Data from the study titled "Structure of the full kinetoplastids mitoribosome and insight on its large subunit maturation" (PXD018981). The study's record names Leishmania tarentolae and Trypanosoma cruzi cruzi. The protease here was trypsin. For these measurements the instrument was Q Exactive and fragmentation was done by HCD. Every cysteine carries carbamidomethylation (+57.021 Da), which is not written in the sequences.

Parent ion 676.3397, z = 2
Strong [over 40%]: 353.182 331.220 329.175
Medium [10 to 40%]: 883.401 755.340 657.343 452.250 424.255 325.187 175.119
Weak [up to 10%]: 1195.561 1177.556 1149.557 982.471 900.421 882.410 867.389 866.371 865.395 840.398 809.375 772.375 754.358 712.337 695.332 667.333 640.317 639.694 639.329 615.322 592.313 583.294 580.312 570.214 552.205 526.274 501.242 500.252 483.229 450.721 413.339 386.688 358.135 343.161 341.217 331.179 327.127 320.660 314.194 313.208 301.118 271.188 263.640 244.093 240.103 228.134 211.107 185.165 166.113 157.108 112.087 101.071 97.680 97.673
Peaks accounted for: y1 (175.119), y2 (331.220), y6 (657.343), y6(2+) (329.175), y7 (772.375), y7(2+) (386.688), y8 (900.421), y8(2+) (450.721), y9(2+) (500.252), y11(2+) (592.313), b4 (353.182), b5 (452.250), b6 (580.312), b7 (695.332), b9 (809.375), b12 (1177.556), y1-H2O (157.108), y2-H2O (313.208), y2-NH3 (314.194), y4-NH3 (526.274), y5-NH3 (583.294), y6-H2O (639.329), y6-NH3 (640.317), y6-NH3(2+) (320.660), y7-H2O (754.358), y7-NH3 (755.340), y8-H2O (882.410), y8-NH3 (883.401), y9-NH3 (982.471), a4 (325.187), a5 (424.255), a12 (1149.557), prec-H2O(2+) (667.333), internal-VQ (228.134), internal-QD (244.093), internal-DGGP (327.127), internal-LVQ (341.217), internal-VQD (343.161), internal-QDGG (358.135), immonium Q (101.071), immonium R-NH3 (112.087)
Possible sequences:
#1 (pyro)-QGALVQDGGPDRR | almost certain
Calculated mass: 1350.6640 Da | Precursor error: +0.6 ppm | Cleavages seen: 8 of 12 | Protein's organism: Leishmania tarentolae | Observed mass: 1350.665 Da | Order not shown by the fragments: Q1-G2, A3-L4, P10-D11